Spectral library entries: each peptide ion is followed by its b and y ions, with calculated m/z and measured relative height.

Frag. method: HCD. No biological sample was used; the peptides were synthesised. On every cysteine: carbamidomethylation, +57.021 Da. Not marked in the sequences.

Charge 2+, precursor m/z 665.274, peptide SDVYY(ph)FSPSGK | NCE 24
[147.113, 20] y1
[203.066, 170] b2
[204.134, 30] y2
[291.166, 20] y3
[302.135, 420] b3
[388.219, 290] y4
[465.198, 100] b4
[475.251, 180] y5
[514.710, 579] y8++
[564.244, 719] y9++
[621.758, 20] y10++
[622.320, 400] y6
[708.228, 150] b5
[855.296, 40] b6
[865.349, 659] y7
[942.328, 70] b7
[1028.412, 999] y8
[1127.481, 130] y9

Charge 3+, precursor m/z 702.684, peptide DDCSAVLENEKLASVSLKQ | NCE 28
[147.076, 310] y1
[231.061, 490] b2
[275.171, 470] y2
[388.255, 110] y3
[391.092, 529] b3
[475.287, 310] y4
[478.124, 90] b4
[487.306, 50] y9++
[549.161, 200] b5
[551.827, 20] y10++
[574.356, 90] y5
[608.848, 170] y11++
[648.229, 160] b6
[661.388, 300] y6
[673.370, 370] y12++
[729.912, 989] y13++
[732.425, 240] y7
[761.313, 30] b7
[779.446, 839] y14++
[814.965, 719] y15++
[845.509, 140] y8
[858.481, 999] y16++
[890.356, 20] b8
[938.496, 280] y17++
[973.604, 60] y9
[1102.647, 20] y10
[1216.690, 50] y11
[1345.732, 30] y12

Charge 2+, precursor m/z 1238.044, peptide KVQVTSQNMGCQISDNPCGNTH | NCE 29
[156.077, 250] y1
[257.124, 200] y2
[356.229, 140] b3
[371.167, 110] y3
[428.189, 300] y4
[455.298, 230] b4
[556.345, 150] b5
[588.219, 120] y5
[643.377, 110] b6
[685.272, 999] y6
[771.436, 160] b7
[799.315, 689] y7
[885.479, 150] b8
[914.342, 140] y8
[1001.374, 589] y9
[1016.519, 240] b9
[1073.541, 60] b10
[1114.458, 150] y10
[1124.462, 110] y20++
[1160.509, 80] b21++
[1233.571, 80] b11
[1242.517, 70] y11
[1361.630, 70] b12
[1402.547, 30] y12
[1459.569, 90] y13
[1474.714, 110] b13

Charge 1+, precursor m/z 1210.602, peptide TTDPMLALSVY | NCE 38
[182.081, 110] y1
[203.103, 100] b2
[281.150, 80] y2
[318.130, 869] b3
[368.182, 40] y3
[415.182, 999] b4
[546.223, 529] b5
[659.307, 599] b6
[730.344, 529] b7
[843.428, 70] b8
[930.460, 50] b9

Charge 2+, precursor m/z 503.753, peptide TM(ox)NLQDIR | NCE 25
[175.119, 110] y1
[249.090, 450] b2
[288.203, 669] y2
[363.133, 150] b3
[403.230, 160] y3
[453.229, 160] y7++
[476.217, 150] b4
[531.289, 350] y4
[604.276, 30] b5
[644.373, 190] y5
[719.303, 140] b6
[758.416, 999] y6
[905.451, 40] y7